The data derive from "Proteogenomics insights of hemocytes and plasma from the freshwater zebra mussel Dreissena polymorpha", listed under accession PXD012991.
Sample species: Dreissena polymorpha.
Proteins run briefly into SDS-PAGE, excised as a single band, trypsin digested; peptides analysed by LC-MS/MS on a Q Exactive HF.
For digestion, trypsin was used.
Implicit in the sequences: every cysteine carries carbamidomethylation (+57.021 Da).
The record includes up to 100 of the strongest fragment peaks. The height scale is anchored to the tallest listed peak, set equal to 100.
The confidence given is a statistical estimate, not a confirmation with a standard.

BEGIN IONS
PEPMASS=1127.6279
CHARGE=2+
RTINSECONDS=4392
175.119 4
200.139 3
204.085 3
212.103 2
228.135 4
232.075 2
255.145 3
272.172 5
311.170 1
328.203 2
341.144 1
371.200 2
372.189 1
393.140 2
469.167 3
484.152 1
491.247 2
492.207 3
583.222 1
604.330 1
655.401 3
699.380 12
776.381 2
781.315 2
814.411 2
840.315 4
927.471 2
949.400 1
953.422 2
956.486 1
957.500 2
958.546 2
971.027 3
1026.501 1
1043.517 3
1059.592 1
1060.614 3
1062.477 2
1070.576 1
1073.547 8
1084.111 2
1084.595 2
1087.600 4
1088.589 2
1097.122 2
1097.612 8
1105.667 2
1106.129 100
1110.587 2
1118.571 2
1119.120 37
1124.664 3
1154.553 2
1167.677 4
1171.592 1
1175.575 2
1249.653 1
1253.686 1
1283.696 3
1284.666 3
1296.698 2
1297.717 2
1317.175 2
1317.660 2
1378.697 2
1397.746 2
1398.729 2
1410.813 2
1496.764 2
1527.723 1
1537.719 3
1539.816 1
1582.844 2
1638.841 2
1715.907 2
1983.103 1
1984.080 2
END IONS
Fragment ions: 175.119 [y1], 272.172 [y2], 1167.677 [y9], 1296.698 [y10], 228.135 [b2], 958.546 [b9], 1087.600 [b10], 1297.717 [b12], 1410.813 [b13], 1983.103 [b17], 255.145 [y2-NH3], 1582.844 [y12-NH3], 1070.576 [b10-NH3], 200.139 [a2], 1059.592 [a10], 1119.120 [precursor-NH3++]
Peptide candidates:
* NILGGTVFREPIICQK[+43.0058]IPR	very low